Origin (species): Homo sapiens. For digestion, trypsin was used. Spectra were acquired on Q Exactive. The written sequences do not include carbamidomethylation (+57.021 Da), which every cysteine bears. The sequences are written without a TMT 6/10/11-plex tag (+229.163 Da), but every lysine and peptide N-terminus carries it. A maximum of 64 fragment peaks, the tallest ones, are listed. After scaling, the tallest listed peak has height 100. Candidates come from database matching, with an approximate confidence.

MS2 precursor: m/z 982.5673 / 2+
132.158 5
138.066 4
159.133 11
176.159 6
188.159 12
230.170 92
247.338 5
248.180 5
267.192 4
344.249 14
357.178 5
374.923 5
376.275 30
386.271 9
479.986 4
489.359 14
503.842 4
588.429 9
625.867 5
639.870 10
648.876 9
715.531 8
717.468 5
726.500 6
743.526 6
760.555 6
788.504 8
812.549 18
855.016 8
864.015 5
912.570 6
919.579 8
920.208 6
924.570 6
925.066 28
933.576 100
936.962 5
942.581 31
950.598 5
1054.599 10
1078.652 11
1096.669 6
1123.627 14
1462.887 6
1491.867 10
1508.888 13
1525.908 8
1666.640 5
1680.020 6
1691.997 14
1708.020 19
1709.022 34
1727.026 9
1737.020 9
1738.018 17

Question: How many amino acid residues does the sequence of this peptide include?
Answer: Its length is 10 residues.

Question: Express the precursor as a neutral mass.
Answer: 1963.120 Da, obtained as 2 × (m/z − 1.00728).

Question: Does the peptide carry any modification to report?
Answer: Yes. Modification list: phosphorylation on S3.

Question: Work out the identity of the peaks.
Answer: {"230.170": "intact tag", "376.275": "y1", "386.271": "b1", "489.359": "y2", "588.429": "y3", "639.870": "b7-H3PO4^2", "715.531": "a2", "717.468": "y4", "726.500": "b2-NH3", "743.526": "b2", "788.504": "y5", "812.549": "b3-H3PO4", "933.576": "p-H3PO4^2", "1054.599": "y7", "1078.652": "b5-H3PO4", "1123.627": "y8-H3PO4"}

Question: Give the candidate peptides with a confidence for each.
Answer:
- RKS(ph)HEAEVLK, probability 99%